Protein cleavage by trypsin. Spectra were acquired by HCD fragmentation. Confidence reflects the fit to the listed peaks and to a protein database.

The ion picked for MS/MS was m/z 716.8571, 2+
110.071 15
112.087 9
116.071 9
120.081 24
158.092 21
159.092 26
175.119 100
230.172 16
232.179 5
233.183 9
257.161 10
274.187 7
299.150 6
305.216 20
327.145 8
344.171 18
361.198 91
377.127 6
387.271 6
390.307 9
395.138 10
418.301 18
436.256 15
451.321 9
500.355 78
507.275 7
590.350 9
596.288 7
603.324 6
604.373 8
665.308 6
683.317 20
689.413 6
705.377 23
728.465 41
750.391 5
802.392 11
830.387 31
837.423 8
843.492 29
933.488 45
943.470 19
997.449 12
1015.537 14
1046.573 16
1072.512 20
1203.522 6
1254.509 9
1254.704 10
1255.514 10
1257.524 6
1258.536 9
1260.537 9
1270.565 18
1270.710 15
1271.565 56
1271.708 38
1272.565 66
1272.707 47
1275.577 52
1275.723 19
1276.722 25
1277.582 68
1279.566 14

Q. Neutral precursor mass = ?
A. A neutral mass of 1431.700 Da follows from (m/z − 1.00728) × 2.

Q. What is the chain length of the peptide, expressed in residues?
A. 8 residues long.

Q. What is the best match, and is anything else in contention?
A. {"[TMTpro]-MC[Carbamidomethyl]SFLEWR": "secure"}

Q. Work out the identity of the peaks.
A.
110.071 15 unknown
112.087 9 Imm-R-NH3
116.071 9 unknown
120.081 24 Imm-F
158.092 21 y1-NH3
159.092 26 Imm-W
175.119 100 y1
230.172 16 unknown
232.179 5 unknown
233.183 9 unknown
257.161 10 unknown
274.187 7 unknown
299.150 6 unknown
305.216 20 tag ion
327.145 8 unknown
344.171 18 y2-NH3
361.198 91 y2
377.127 6 internal C[Carbamidomethyl]SF-H2O
387.271 6 unknown
390.307 9 unknown
395.138 10 internal C[Carbamidomethyl]SF
418.301 18 unknown
436.256 15 b1
451.321 9 unknown
500.355 78 unknown
507.275 7 unknown
590.350 9 unknown
596.288 7 b2
603.324 6 y4
604.373 8 unknown
665.308 6 b3-H2O
683.317 20 b3
689.413 6 unknown
705.377 23 unknown
728.465 41 unknown
750.391 5 y5
802.392 11 a4
830.387 31 b4
837.423 8 y6
843.492 29 unknown
933.488 45 unknown
943.470 19 b5
997.449 12 y7
1015.537 14 unknown
1046.573 16 unknown
1072.512 20 b6
1203.522 6 unknown
1254.509 9 unknown
1254.704 10 unknown
1255.514 10 unknown
1257.524 6 unknown
1258.536 9 unknown
1260.537 9 unknown
1270.565 18 unknown
1270.710 15 unknown
1271.565 56 unknown
1271.708 38 unknown
1272.565 66 unknown
1272.707 47 unknown
1275.577 52 unknown
1275.723 19 unknown
1276.722 25 unknown
1277.582 68 unknown
1279.566 14 unknown

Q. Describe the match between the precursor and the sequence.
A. Calculated m/z 716.8555 implies an error of +2.3 ppm.

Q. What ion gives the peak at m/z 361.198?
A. The peak at m/z 361.198 is y2: the last 2 residues (WR), charge 1+.